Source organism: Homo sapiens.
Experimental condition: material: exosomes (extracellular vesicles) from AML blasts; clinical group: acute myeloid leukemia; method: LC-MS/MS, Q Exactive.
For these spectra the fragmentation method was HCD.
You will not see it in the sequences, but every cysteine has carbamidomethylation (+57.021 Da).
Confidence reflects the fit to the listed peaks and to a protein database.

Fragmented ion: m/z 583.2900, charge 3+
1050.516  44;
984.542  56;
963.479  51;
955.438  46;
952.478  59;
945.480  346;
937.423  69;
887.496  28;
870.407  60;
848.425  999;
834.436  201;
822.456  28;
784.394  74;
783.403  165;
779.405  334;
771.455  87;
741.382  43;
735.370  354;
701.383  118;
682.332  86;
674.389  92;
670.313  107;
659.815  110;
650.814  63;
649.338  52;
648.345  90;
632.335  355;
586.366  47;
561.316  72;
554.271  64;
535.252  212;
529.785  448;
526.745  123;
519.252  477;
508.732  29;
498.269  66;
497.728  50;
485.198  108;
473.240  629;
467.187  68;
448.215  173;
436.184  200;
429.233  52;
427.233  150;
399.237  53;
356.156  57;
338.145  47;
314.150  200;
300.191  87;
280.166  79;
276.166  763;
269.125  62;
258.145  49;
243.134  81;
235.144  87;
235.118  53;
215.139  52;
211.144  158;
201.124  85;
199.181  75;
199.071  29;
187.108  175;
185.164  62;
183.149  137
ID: SVLEPGNSEVSLVCEK as its M+1 isotope (fairly confident)
PTMs: only the fixed ones | Formula: C73H123N19O28S | Explained intensity: 30% | Bonds covered: 10 of 15 | From protein: RNA-binding protein RO60 (RO60, P10155) | Position in protein: 292-307 | Measured neutral mass: 1746.848 Da (M+1 peak)
Peak assignments:
1050.516  44 y9;
984.542  56 unassigned;
963.479  51 y8;
955.438  46 unassigned;
952.478  59 unassigned;
945.480  346 y8-H2O;
937.423  69 unassigned;
887.496  28 unassigned;
870.407  60 unassigned;
848.425  999 unassigned;
834.436  201 y7;
822.456  28 unassigned;
784.394  74 unassigned;
783.403  165 unassigned;
779.405  334 unassigned;
771.455  87 unassigned;
741.382  43 unassigned;
735.370  354 y6;
701.383  118 unassigned;
682.332  86 unassigned;
674.389  92 unassigned;
670.313  107 unassigned;
659.815  110 y12(2+);
650.814  63 y12-H2O(2+);
649.338  52 unassigned;
648.345  90 y5;
632.335  355 unassigned;
586.366  47 unassigned;
561.316  72 unassigned;
554.271  64 unassigned;
535.252  212 y4;
529.785  448 unassigned;
526.745  123 unassigned;
519.252  477 unassigned;
508.732  29 unassigned;
498.269  66 unassigned;
497.728  50 unassigned;
485.198  108 internal PGNSE;
473.240  629 y8-H2O(2+);
467.187  68 unassigned;
448.215  173 unassigned;
436.184  200 y3;
429.233  52 b4;
427.233  150 unassigned;
399.237  53 unassigned;
356.156  57 internal PGNS;
338.145  47 unassigned;
314.150  200 unassigned;
300.191  87 b3;
280.166  79 unassigned;
276.166  763 unassigned;
269.125  62 internal PGN;
258.145  49 y2-H2O;
243.134  81 unassigned;
235.144  87 unassigned;
235.118  53 unassigned;
215.139  52 unassigned;
211.144  158 unassigned;
201.124  85 unassigned;
199.181  75 unassigned;
199.071  29 unassigned;
187.108  175 b2;
185.164  62 unassigned;
183.149  137 unassigned